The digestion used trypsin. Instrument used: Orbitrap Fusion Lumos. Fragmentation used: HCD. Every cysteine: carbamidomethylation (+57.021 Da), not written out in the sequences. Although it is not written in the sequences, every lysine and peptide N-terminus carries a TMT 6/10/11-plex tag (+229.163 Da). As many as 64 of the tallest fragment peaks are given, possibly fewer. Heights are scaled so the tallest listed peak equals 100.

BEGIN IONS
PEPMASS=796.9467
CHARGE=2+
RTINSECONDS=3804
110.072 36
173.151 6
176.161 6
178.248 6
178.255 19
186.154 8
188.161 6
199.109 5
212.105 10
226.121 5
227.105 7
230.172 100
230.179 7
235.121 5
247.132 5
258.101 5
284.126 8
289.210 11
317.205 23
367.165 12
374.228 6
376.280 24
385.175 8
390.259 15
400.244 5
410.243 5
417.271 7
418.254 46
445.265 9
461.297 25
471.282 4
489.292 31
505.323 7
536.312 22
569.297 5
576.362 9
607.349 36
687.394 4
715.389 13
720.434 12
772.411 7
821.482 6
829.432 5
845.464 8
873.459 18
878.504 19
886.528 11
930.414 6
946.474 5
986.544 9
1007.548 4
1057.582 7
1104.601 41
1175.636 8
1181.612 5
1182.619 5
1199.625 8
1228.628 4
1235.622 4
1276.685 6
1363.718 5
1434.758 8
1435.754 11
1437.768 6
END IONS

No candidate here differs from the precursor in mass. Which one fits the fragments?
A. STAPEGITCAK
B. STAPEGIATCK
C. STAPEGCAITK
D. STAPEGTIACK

Candidate D: STAPEGTIACK. How many b and y ions does each candidate match? 14 for A, 14 for B, 12 for C and 18 for D.

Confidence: almost certain
Peak labels:
199.109	int. PE-CO
227.105	int. PE
230.172	tag ion
284.126	int. PEG
289.210	a1
317.205	b1
376.280	y1
385.175	int. PEGT
390.259	a2
400.244	b2-H2O
418.254	b2
461.297	a3
471.282	b3-H2O
489.292	b3
536.312	y2
569.297	int. PEGTIA
607.349	y3
687.394	a5
715.389	b5
720.434	y4
772.411	b6
821.482	y5
845.464	a7
873.459	b7
878.504	y6
986.544	b8
1007.548	y7
1057.582	b9
1104.601	y8
1175.636	y9
1276.685	y10